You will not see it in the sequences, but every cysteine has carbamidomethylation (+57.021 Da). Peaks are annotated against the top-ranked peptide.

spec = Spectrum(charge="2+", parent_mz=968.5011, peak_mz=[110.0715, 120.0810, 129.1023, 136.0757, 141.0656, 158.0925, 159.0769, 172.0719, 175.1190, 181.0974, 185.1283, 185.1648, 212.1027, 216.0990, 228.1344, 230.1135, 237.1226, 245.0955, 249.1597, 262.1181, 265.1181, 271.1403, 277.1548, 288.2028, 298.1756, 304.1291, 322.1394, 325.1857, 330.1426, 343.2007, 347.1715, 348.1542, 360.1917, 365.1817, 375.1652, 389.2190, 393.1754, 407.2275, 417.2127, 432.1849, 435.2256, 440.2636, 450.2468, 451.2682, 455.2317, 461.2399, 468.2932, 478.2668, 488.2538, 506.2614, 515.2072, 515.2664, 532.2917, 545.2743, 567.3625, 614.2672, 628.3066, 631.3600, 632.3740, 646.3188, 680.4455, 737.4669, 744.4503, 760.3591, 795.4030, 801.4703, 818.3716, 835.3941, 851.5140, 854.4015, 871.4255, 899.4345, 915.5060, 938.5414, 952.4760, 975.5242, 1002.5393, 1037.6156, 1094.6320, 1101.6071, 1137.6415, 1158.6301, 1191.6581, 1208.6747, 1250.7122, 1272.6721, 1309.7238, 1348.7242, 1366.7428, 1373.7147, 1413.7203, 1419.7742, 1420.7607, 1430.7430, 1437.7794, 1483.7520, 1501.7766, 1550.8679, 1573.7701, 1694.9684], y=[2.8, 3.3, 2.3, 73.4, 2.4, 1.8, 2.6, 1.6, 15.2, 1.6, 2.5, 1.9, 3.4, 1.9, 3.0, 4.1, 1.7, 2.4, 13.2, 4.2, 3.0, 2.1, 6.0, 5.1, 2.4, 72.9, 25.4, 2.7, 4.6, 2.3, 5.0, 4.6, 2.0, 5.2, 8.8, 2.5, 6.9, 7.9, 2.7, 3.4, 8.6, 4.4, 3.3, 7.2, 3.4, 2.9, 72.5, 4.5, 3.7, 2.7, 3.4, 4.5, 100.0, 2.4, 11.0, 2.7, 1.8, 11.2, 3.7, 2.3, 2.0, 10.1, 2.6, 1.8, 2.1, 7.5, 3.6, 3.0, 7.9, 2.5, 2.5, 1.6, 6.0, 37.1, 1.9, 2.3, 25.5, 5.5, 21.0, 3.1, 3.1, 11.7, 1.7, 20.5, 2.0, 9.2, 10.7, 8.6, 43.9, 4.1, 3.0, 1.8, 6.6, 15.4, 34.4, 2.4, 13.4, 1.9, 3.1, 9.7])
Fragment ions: 175.1190 y1 +R, 288.2028 y2 +L, 532.2917 y4 +PM(+15.99), 631.3600 y5 +V, 744.4503 y6 +L, 801.4703 y7 +G, 915.5060 y8 +N, 1002.5393 y9 +S, 1101.6071 y10 +V, 1158.6301 y11 +G, 1272.6721 y12 +N, 1373.7147 y13 +T, 1430.7430 y14 +G, 159.0769 b2 +GT, 322.1394 b3 +Y, 435.2256 b4 +I, 506.2614 b5 +A, 835.3941 b9, 1501.7766 b16, 158.0925 y1-NH3, 468.2932 y4-CH4SO, 515.2664 y4-NH3, 567.3625 y5-CH4SO, 680.4455 y6-CH4SO, 737.4669 y7-CH4SO, 851.5140 y8-CH4SO, 938.5414 y9-CH4SO, 1037.6156 y10-CH4SO, 1094.6320 y11-CH4SO, 1208.6747 y12-CH4SO, 1309.7238 y13-CH4SO, 1366.7428 y14-CH4SO, 1413.7203 y14-NH3, 1437.7794 y15-CH4SO, 1550.8679 y16-CH4SO, 141.0656 b2-H2O, 304.1291 b3-H2O, 417.2127 b4-H2O, 488.2538 b5-H2O, 545.2743 b6-H2O, 646.3188 b7-H2O, 760.3591 b8-H2O, 818.3716 b9-NH3, 1483.7520 b16-H2O, 407.2275 a4, 478.2668 a5, 172.0719 int. NG, 185.1283 int. IA, 212.1027 int. AGT-H2O, 216.0990 int. TN, 230.1135 int. AGT, 237.1226 int. TY-CO, 245.0955 int. PM(+15.99), 249.1597 int. YI-CO, 265.1181 int. TY, 271.1403 int. NGV, 277.1548 int. YI, 330.1426 int. GTNG, 343.2007 int. IAGT, 136.0757 Y immonium
Interpretation: GTYIAGTNGVSNGLVPM(+15.99)LR - firm, 99%
Mods: oxidation on M17
Calculated mass: 1934.9884 Da
Mass error: -0.4 ppm
Intensity explained: 84%
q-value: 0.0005
Neutral mass: 1934.988 Da
Order not shown by the fragments: G1-T2

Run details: Species in the dataset: Spodoptera frugiperda and Trichoplusia ni. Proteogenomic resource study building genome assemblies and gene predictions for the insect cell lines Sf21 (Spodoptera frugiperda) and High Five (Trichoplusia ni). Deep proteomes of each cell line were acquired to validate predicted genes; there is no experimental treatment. Conditions of this sample: strain: Sf21; material: cells; extract: tryptic peptides, high pH reversed-phase prefractionated; method: MaxQuant Andromeda peak list, HCD FTMS. The protease here was trypsin. The peak lists were processed by MaxQuant, which moves fragments of known charge to their 1+ m/z.